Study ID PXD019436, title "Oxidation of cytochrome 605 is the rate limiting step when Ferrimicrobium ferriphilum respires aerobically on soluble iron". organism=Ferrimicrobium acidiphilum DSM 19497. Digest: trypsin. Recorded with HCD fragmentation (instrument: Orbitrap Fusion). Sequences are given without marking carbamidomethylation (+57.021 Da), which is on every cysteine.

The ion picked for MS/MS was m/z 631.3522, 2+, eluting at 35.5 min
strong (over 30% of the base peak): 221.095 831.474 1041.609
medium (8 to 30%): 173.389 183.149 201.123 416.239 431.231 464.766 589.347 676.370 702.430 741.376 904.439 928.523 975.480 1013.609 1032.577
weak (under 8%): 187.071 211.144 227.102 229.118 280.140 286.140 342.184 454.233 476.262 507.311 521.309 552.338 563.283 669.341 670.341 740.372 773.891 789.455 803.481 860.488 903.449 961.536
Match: AAHPVLLEPIMA (0.99)
Formula: C58H96N14O15S
Mass error: -0.1 ppm
Intensity explained: 73%
Cleavages seen: 7 of 11
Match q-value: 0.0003
Protein: Elongation factor G (fusA2, A0A0D8FXL9)
Protein positions: 597-608
Organism: Ferrimicrobium acidiphilum
Measured neutral mass: 1260.690 Da
Stretches of unproven order: A1-H3, P4-V5, M11-A12
Peak assignments:
- y2 +MA, 221.095
- y4 +PI, 431.231
- b3 +AAH, 280.140
- b5 +PV, 476.262
- b6 +L, 589.347
- b7 +L, 702.430
- b8 +E, 831.474
- b8++, 416.239
- b9 +P, 928.523
- b9++, 464.766
- b10 +I, 1041.609
- b10++, 521.309
- a8, 803.481
- a10, 1013.609
- int(PI-CO), 183.149
- int(PI), 211.144
- int(EP), 227.102
- int(PIM), 342.184
- int(PVLLE), 552.338